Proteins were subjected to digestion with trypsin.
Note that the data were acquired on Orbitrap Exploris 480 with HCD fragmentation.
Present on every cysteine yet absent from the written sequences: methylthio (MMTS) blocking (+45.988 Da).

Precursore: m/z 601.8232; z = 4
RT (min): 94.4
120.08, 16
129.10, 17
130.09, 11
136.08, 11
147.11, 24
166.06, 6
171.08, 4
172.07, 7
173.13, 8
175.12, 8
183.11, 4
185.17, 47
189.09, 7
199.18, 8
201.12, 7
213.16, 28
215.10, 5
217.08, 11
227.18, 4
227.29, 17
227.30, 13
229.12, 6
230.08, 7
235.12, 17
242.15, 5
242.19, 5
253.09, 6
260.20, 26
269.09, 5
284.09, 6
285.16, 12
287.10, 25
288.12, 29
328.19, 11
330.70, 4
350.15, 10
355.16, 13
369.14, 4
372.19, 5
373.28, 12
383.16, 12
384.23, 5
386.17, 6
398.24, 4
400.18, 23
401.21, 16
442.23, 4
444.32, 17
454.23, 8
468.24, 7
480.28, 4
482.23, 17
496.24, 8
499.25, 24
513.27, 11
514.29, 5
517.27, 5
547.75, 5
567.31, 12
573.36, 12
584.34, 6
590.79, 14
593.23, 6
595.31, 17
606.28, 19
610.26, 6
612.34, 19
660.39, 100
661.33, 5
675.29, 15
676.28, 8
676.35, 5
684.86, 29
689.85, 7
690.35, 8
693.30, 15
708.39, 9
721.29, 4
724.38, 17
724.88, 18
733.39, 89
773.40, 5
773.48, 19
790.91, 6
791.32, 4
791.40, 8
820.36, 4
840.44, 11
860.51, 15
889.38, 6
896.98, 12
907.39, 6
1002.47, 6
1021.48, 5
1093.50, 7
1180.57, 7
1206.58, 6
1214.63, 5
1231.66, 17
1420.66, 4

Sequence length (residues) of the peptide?
It contains 22 residues.

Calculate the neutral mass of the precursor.
Neutral mass: 2403.264 Da; formula: (m/z − 1.00728) × 4.

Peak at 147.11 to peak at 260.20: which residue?
Gap: 113.09 | Match: leucine or isoleucine (L/I) | Residue mass: 113.08

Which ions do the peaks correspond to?
y1 147.11, y2 260.20, y3 373.28, y4 444.32, y5 573.36, y6 660.39, y6²⁺ 330.70, y7 773.48, y8 860.51, y11 1231.66, y12²⁺ 684.86, y13²⁺ 733.39, y14²⁺ 790.91, y15²⁺ 840.44, y16²⁺ 896.98, b2 213.16, b3 328.19, b4 442.23, b5 499.25, b6 612.34, y1-H2O 129.10, y1-NH3 130.09, y2-H2O 242.19, y11-NH3 1214.63, y12-NH3²⁺ 676.35, y13-H2O²⁺ 724.38, y13-NH3²⁺ 724.88, b5-NH3 482.23, b6-NH3 595.31, b7-NH3 708.39, a2 185.17, a6 584.34, internal NG 172.07, internal SI-CO 173.13, internal SI-H2O 183.11, internal SE-CO 189.09, internal LL-CO 199.18, internal SI 201.12, internal VD 215.10, internal SE 217.08, internal LL 227.18, internal LD 229.12, internal DN 230.08, internal PH 235.12, internal HD 253.09, internal NGL 285.16, internal DNG 287.10, internal SEA 288.12, internal DPH 350.15, internal NGLL 398.24, internal LDNG 400.18, internal PHDQQS 693.30, y14²⁺ isotope 791.40

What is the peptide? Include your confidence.
VLDNGLLVDPHDQQSISEALLK (prob. 0.99)

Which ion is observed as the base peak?
The ion at m/z 660.39 is y6, corresponding to the last 6 residues (SEALLK), charge 1+.

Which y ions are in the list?
y1, y2, y3, y4, y5, y6, y7, y8, y11, y12, y13, y14, y15 and y16.

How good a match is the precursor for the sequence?
The theoretical value, m/z 601.8234, yields a relative error of -0.4 ppm.